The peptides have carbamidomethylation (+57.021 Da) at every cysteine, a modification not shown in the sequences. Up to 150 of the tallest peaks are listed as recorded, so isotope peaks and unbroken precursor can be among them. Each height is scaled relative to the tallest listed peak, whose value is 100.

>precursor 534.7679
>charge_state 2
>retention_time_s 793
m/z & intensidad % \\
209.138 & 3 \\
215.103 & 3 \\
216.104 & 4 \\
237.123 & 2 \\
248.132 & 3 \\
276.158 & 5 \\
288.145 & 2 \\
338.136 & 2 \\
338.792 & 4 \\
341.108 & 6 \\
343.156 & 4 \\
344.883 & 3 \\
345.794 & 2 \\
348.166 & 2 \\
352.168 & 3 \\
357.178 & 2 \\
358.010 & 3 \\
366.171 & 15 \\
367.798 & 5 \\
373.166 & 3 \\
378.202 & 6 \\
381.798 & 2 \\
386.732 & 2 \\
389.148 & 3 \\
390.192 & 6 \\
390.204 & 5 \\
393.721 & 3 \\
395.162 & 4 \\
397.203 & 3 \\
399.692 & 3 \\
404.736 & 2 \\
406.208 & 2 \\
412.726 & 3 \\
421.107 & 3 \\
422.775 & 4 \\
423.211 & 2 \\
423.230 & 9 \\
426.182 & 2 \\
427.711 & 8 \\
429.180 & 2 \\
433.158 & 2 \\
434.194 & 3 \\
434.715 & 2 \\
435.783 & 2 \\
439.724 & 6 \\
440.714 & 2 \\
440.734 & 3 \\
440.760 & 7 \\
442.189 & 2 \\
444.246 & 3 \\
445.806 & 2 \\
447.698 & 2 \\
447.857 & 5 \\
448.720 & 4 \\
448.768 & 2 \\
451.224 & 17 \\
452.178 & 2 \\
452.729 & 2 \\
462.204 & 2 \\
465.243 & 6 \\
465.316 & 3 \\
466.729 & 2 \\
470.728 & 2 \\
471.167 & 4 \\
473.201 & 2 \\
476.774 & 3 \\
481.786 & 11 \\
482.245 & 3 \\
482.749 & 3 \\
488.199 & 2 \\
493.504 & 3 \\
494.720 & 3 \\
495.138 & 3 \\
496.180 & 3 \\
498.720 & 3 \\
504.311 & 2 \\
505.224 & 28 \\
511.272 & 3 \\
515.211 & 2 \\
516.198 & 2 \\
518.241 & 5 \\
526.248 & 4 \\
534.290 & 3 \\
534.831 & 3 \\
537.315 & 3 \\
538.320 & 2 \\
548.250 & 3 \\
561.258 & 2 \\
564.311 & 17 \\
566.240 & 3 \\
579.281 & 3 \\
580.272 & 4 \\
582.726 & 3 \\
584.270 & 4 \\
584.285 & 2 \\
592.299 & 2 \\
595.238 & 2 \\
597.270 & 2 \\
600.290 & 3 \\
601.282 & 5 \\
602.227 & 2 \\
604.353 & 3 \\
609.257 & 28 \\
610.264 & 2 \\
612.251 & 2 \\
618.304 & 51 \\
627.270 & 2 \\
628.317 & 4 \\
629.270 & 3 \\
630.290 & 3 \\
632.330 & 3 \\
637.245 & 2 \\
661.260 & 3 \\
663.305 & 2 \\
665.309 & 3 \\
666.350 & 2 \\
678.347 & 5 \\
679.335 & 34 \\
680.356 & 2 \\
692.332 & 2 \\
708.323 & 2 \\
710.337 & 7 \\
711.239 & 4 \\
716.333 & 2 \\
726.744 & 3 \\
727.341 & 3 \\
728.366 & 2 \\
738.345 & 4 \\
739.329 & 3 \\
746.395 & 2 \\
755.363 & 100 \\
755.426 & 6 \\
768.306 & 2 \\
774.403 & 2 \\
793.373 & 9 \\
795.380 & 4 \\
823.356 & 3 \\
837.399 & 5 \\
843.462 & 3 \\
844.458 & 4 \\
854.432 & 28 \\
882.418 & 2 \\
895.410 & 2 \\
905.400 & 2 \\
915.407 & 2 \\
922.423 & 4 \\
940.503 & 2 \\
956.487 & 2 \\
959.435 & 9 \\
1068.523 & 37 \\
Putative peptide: DVVHIDNEK
Confidence: 99%
Not ruled out: none
Modifications: none
Calculated monoisotopic mass: 1067.5247 Da
Precursor mass error: -3.3 ppm
Share of listed intensity explained: 49%
Bonds covered: 7 of 8
Organism: Bos taurus
Neutral mass: 1067.521 Da
Labelled peaks: 755.363 [y6]; 618.304 [y5]; 1068.523 [precursor]; 679.335 [b6]; 505.224 [y4]; 854.432 [y7]; 451.224 [b4]; 564.311 [b5]; 793.373 [b7]; 423.230 [a4]; 427.711 [y7++]; 390.192 [y3]; 465.243 [int. VHID]; 276.158 [y2]; 837.399 [y7-NH3]; 601.282 [y5-NH3]; 922.423 [b8]; 738.345 [y6-NH3]; 526.248 [precursor-NH3++]; 600.290 [y5-H2O]; 397.203 [b7++]; 373.166 [y3-NH3]; 215.103 [b2]; 488.199 [y4-NH3]; 905.400 [b8-NH3]

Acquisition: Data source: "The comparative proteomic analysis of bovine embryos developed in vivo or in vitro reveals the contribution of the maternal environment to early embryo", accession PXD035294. The biological material was derived from Bos taurus. The sample: material: pool of 4 embryos; time: 8-12 cell stage. For digestion, trypsin was used. Tandem mass spectra were obtained on timsTOF.